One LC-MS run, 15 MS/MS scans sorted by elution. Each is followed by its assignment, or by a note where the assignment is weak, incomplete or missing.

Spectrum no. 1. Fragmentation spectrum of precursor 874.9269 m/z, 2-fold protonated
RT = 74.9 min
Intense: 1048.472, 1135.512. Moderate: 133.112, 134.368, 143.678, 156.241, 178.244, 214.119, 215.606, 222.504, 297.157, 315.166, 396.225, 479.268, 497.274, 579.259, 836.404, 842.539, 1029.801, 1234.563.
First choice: VNTVTVSPDGSLC[Carbamidomethyl]ASGGK
Confidence in the match: 90%
Bond coverage: 7 of 17
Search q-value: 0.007
Taxon: Caenorhabditis elegans
Order not fixed by the main ion series: V1-N2, V4-T5, P8-D9, G10-L12, C13-K18
What each peak is:
mz,ion
579.259,y6
836.404,y9
1048.472,y11
1135.512,y12
1234.563,y13
214.119,b2
315.166,b3
297.157,b3-18
396.225,b4-18
497.274,b5-18

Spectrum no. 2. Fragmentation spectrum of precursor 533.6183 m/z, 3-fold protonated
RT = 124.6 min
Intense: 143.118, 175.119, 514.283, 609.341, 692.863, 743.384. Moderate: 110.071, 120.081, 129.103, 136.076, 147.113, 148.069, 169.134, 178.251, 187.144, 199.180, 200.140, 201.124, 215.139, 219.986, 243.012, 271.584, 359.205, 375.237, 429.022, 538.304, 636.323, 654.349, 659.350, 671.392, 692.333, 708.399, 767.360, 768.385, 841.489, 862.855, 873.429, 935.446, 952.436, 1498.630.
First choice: LTLEDPVTVAYISR with a sodium ion in place of a proton (+21.982 Da); the site is not settled
Confidence in the match: 90%
Taxon: Caenorhabditis elegans
What each peak is:
mz,ion
175.119,y1
375.237,y3
538.304,y4
609.341,y5
708.399,y6
636.323,y11(2+)
692.863,y12(2+)
743.384,y13(2+)
215.139,b2
873.429,b8-18
187.144,a2
136.076,imm Y

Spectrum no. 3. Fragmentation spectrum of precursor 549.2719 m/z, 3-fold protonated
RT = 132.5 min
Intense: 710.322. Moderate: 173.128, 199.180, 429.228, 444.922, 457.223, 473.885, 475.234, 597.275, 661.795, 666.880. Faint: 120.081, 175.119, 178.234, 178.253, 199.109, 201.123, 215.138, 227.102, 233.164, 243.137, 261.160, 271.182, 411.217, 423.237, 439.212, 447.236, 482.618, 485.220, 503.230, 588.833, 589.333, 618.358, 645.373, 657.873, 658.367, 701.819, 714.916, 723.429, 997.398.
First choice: IIPEFMIQGGDFTR plus a sodium ion in place of a proton (+21.982 Da), site not determined
Confidence in the match: 35%
What each peak is:
mz,ion
175.119,y1
423.237,y3
597.275,y10(2+)
661.795,y11(2+)
710.322,y12(2+)
473.885,y12(3+)
199.180,a2
199.109,internal PE-28
227.102,internal PE
120.081,imm F

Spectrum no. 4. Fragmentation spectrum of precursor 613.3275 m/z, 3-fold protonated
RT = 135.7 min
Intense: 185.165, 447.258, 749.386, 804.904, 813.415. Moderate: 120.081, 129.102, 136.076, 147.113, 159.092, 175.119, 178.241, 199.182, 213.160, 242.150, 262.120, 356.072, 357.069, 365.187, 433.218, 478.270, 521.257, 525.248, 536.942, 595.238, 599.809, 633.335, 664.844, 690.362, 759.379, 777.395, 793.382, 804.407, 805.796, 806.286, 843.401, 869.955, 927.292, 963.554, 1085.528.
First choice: VLQGLEIELQSQLSMK + a sodium ion in place of a proton (+21.982 Da) (site open)
Confidence in the match: 90%
Taxon: Homo sapiens
What each peak is:
mz,ion
147.113,y1
365.187,y3
478.270,y4
1085.528,y9
599.809,y10(2+)
749.386,y13(2+)
813.415,y14(2+)
869.955,y15(2+)
213.160,b2
129.102,y1-18
804.904,y14-17(2+)
185.165,a2
242.150,internal LQ

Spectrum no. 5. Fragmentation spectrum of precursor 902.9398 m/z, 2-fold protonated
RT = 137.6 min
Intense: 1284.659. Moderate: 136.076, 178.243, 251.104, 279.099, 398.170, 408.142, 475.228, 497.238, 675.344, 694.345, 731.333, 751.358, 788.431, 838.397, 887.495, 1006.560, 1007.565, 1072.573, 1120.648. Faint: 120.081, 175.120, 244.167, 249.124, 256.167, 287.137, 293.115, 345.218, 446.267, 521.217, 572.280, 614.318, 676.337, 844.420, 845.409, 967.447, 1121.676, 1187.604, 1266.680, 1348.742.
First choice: [Formyl]-SYELPDGQVITVGNER
Confidence in the match: 80%
What each peak is:
mz,ion
175.120,y1
475.228,y4
675.344,y6
788.431,y7
887.495,y8
1072.573,y10
1187.604,y11
1284.659,y12
279.099,b2
408.142,b3
287.137,y2-17
251.104,a2
293.115,internal YE
398.170,internal PDGQ
497.238,internal PDGQV
136.076,imm Y

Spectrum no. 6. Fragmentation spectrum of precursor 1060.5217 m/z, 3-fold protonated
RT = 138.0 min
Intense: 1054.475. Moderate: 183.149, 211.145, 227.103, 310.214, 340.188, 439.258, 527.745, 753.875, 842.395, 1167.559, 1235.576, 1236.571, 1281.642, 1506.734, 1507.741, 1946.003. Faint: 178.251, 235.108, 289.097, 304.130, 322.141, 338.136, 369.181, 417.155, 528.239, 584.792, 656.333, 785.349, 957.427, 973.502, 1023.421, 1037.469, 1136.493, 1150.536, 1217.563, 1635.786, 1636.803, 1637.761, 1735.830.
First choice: YASIC[Carbamidomethyl]QQN[Deamidated]GLVPIVEPEILPDGEHC[Carbamidomethyl]LAR
Confidence in the match: 85%
Bond coverage: 11 of 27
Taxon: Caenorhabditis elegans
Order not fixed by the main ion series: Y1-A2, I4-G9, L10-V11, P12-V14, P16-I18, G22-E23, H24-R28
What each peak is:
mz,ion
656.333,y5
842.395,y7
957.427,y8
1054.475,y9
527.745,y9(2+)
1167.559,y10
1506.734,y13
753.875,y13(2+)
1635.786,y14
235.108,b2
322.141,b3
1023.421,b9
1235.576,b11
1150.536,y10-17
304.130,b3-18
1217.563,b11-18
183.149,internal PI-28
211.145,internal PI
227.103,internal EP
289.097,internal C[Carbamidomethyl]Q
310.214,internal LVP
340.188,internal PEI
417.155,internal C[Carbamidomethyl]QQ
439.258,internal PIVE
1236.571,b11 isotope
1507.741,y13 isotope
1636.803,y14 isotope

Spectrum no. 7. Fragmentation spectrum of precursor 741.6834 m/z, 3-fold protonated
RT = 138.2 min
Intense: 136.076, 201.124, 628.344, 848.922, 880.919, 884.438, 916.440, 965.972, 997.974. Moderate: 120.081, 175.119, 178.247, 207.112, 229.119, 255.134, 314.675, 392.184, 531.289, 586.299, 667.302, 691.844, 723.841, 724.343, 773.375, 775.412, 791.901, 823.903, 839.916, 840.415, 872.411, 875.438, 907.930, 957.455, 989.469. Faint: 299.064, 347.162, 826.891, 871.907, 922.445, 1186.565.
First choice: no peptide assigned

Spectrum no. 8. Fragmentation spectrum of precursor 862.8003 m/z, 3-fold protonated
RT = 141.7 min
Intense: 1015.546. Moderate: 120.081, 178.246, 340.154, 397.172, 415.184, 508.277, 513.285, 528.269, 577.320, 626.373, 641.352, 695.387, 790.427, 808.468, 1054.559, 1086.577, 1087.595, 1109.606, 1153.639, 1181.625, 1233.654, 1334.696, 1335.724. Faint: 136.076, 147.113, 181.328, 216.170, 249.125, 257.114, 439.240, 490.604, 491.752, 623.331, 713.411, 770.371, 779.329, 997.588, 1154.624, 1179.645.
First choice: [Formyl]-VETGIIKPGMVVTFAPQNVTTEVK
Confidence in the match: 90%
Bond coverage: 13 of 23
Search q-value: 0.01
Taxon: Caenorhabditis elegans
Order not fixed by the main ion series: V1-E2, T3-G4, K7-M10, P16-Q17, N18-V19, T20-V23
What each peak is:
mz,ion
147.113,y1
577.320,y5
790.427,y7
1015.546,y9
508.277,y9(2+)
1086.577,y10
1233.654,y11
1334.696,y12
257.114,b2
415.184,b4
528.269,b5
641.352,b6
1054.559,b10
1153.639,b11
340.154,b3-18
397.172,b4-18
1335.724,b13-18
249.125,internal TF
120.081,imm F

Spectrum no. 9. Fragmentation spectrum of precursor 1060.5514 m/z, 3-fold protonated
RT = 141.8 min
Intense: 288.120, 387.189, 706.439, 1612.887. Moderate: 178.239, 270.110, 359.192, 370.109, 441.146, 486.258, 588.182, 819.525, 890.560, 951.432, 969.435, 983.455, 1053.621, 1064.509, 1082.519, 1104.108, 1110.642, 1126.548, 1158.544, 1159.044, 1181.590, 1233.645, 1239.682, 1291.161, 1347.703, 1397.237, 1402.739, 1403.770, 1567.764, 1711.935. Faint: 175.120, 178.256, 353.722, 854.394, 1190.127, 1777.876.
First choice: [Formyl]-TTGVVLDSGDGVTHTVPIYEGYALPHAILR
Confidence in the match: 90%
Bond coverage: 17 of 29
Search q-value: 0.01
Order not fixed by the main ion series: T1-G3, G9-D10, G11-T15, P17-I18, P25-L29
What each peak is:
mz,ion
175.120,y1
706.439,y6
353.722,y6(2+)
819.525,y7
890.560,y8
1053.621,y9
1110.642,y10
1239.682,y11
1402.739,y12
1612.887,y14
1711.935,y15
1104.108,y20(2+)
1190.127,y22(2+)
1233.645,y23(2+)
1291.161,y24(2+)
1347.703,y25(2+)
1397.237,y26(2+)
288.120,b3
387.189,b4
486.258,b5
1567.764,b16
270.110,b3-18
359.192,a4

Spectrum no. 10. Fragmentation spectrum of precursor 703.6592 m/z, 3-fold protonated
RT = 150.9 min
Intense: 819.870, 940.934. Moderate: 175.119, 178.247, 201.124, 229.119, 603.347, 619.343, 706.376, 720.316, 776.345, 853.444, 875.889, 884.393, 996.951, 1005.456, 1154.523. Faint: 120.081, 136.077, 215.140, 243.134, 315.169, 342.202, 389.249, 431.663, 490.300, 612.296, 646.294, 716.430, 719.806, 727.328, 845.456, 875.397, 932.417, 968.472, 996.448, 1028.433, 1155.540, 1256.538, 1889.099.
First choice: VEIESLFDGEDFSETLTR plus a sodium ion in place of a proton (+21.982 Da), site not determined
Confidence in the match: 90%
Taxon: Caenorhabditis elegans
What each peak is:
mz,ion
175.119,y1
389.249,y3
490.300,y4
619.343,y5
706.376,y6
853.444,y7
968.472,y8
719.806,y12(2+)
819.870,y14(2+)
884.393,y15(2+)
940.934,y16(2+)
1005.456,y17(2+)
229.119,b2
342.202,b3
1256.538,b11
932.417,y16-17(2+)
996.448,y17-18(2+)
201.124,a2
215.140,internal TL
243.134,internal EI
120.081,imm F
996.951,y17-18(2+) isotope

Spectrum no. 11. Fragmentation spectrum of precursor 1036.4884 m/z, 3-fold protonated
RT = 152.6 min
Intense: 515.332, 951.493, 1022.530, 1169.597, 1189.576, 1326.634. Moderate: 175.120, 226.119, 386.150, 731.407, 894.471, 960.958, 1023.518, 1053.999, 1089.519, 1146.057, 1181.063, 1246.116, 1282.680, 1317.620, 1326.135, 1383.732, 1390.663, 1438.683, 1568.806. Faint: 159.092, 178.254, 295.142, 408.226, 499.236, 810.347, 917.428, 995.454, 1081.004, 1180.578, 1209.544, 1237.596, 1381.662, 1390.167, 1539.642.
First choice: GSSPQC[Carbamidomethyl]ISLAWSQDGQTLFAGYTDNIIR with a sodium ion in place of a proton (+21.982 Da) (unlocalised)
Confidence in the match: 90%
Taxon: Caenorhabditis elegans
What each peak is:
mz,ion
175.120,y1
515.332,y4
731.407,y6
894.471,y7
951.493,y8
1022.530,y9
1169.597,y10
1282.680,y11
1383.732,y12
1568.806,y14
960.958,y17(2+)
1053.999,y18(2+)
1089.519,y19(2+)
1146.057,y20(2+)
1189.576,y21(2+)
1246.116,y22(2+)
1326.135,y23(2+)
1390.167,y24(2+)
1438.683,y25(2+)
1539.642,b14
1081.004,y19-17(2+)
1180.578,y21-18(2+)
1181.063,y21-17(2+)
1237.596,y22-17(2+)
1317.620,y23-17(2+)
1381.662,y24-17(2+)
226.119,internal PQ
386.150,internal PQC[Carbamidomethyl]
499.236,internal PQC[Carbamidomethyl]I
159.092,imm W
1326.634,y23(2+) isotope
1390.663,y24(2+) isotope

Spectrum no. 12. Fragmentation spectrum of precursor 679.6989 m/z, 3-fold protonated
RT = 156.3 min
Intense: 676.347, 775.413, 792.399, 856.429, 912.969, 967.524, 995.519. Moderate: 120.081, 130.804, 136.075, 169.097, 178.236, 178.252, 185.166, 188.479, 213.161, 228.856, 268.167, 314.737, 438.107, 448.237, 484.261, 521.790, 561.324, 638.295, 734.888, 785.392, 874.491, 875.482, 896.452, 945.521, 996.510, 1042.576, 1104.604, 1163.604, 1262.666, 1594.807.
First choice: VILQDFTGVPAVVDLAAMR plus a sodium ion in place of a proton (+21.982 Da), site not determined
Confidence in the match: 90%
Taxon: Caenorhabditis elegans
What each peak is:
mz,ion
448.237,y4
561.324,y5
676.347,y6
775.413,y7
874.491,y8
945.521,y9
1042.576,y10
521.790,y10(2+)
792.399,y15(2+)
856.429,y16(2+)
912.969,y17(2+)
213.161,b2
896.452,b8
995.519,b9
1163.604,b11
185.166,a2
967.524,a9
169.097,internal PA
268.167,internal VPA
120.081,imm F

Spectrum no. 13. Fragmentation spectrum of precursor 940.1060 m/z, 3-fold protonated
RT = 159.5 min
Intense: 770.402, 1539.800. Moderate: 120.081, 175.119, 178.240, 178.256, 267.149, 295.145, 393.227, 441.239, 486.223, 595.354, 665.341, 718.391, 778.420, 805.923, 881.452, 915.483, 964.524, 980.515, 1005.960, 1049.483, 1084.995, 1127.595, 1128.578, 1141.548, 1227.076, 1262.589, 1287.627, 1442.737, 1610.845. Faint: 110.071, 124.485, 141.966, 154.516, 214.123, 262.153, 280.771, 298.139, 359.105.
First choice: no confident match

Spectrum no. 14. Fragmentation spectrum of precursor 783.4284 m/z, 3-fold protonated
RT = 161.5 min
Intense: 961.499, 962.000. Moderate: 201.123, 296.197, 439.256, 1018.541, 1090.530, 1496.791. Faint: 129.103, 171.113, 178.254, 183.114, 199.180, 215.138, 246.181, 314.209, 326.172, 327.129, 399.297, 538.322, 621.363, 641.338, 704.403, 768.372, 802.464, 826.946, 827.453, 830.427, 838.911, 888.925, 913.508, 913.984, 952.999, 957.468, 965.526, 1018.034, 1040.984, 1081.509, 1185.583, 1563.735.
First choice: VTIIPGDGVGPELIYTVQDIVK with a sodium ion in place of a proton (+21.982 Da); the site is not settled
Confidence in the match: 40%
What each peak is:
mz,ion
246.181,y2
802.464,y7
965.526,y8
1496.791,y13
826.946,y15(2+)
961.499,y18(2+)
1018.034,y19(2+)
201.123,b2
314.209,b3
129.103,y1-18
952.999,y18-17(2+)
183.114,b2-18
296.197,b3-18
327.129,internal PGDG
827.453,y15(2+) isotope
962.000,y18(2+) isotope
1018.541,y19(2+) isotope

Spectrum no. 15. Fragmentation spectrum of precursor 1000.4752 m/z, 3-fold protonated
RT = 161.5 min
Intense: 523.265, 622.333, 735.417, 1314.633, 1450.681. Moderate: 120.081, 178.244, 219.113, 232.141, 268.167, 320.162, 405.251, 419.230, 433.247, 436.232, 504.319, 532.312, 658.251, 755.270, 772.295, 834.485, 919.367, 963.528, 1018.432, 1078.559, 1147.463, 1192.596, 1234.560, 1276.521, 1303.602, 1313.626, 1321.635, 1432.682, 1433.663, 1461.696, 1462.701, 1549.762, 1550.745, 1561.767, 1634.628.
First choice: ITAFVPN[Deamidated]DGC[Carbamidomethyl]LNFVEENDEVLVSGFGR
Confidence in the match: 50%
Other candidates: ITAFVPNDGC[Carbamidomethyl]LN[Deamidated]FVEENDEVLVSGFGR (confidence 45%)
The site of the modification is ambiguous.
Taxon: Caenorhabditis elegans
What each peak is, assuming the first:
mz,ion
232.141,y2
436.232,y4
523.265,y5
622.333,y6
735.417,y7
834.485,y8
963.528,y9
1078.559,y10
1192.596,y11
1321.635,y12
1234.560,y22(2+)
433.247,b4
532.312,b5
1303.602,b12
1450.681,b13
268.167,b3-18
405.251,a4
504.319,a5
219.113,internal AF
320.162,internal TAF
419.230,internal TAFV
658.251,internal PN[Deamidated]DGC[Carbamidomethyl]L
120.081,imm F

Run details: Organism of origin: Caenorhabditis elegans. Sample details: material: whole body; genotype: wild type; treatment: Escherichia coli OP50 (control); time: 12 h post L4 (young adult); medium: peptone-free medium plates. For digestion, trypsin was used. The measurements used Orbitrap Fusion Lumos as the mass spectrometer and HCD for fragmentation.